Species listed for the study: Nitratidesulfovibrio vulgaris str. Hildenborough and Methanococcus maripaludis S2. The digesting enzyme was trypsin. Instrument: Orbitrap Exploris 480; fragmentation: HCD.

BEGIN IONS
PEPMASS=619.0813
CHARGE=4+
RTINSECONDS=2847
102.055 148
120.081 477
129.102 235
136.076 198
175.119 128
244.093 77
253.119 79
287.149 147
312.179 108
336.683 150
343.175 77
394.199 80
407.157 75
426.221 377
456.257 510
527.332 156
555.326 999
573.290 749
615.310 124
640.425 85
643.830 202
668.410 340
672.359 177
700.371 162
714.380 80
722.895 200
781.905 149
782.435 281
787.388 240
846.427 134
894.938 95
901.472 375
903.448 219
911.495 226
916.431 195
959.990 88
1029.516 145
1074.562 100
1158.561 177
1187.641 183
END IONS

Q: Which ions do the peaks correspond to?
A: 175.119 [y1]; 312.179 [y2]; 426.221 [y3]; 573.290 [y4]; 287.149 [y4²⁺]; 672.359 [y5]; 336.683 [y5²⁺]; 787.388 [y6]; 394.199 [y6²⁺]; 916.431 [y7]; 1029.516 [y8]; 1158.561 [y9]; 643.830 [y10²⁺]; 700.371 [y11²⁺]; 781.905 [y12²⁺]; 846.427 [y13²⁺]; 903.448 [y14²⁺]; 959.990 [y15²⁺]; 343.175 [b3]; 456.257 [b4]; 555.326 [b5]; 668.410 [b6]; 911.495 [b8]; 1074.562 [b9]; 1187.641 [b10]; 722.895 [b12²⁺]; 901.472 [b15²⁺]; 894.938 [y14-NH3²⁺]; 714.380 [b12-NH3²⁺]; 527.332 [a5]; 244.093 [int. NE]; 407.157 [int. NEY]; 102.055 [immonium E]; 120.081 [immonium F]; 136.076 [immonium Y]

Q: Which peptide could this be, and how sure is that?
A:
  RGELVLNEYLKEIEDVFNHR, probability 0.99

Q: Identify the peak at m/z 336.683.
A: Ion: y5²⁺. m/z: 336.683. Corresponds to the last 5 residues (VFNHR), charge 2+.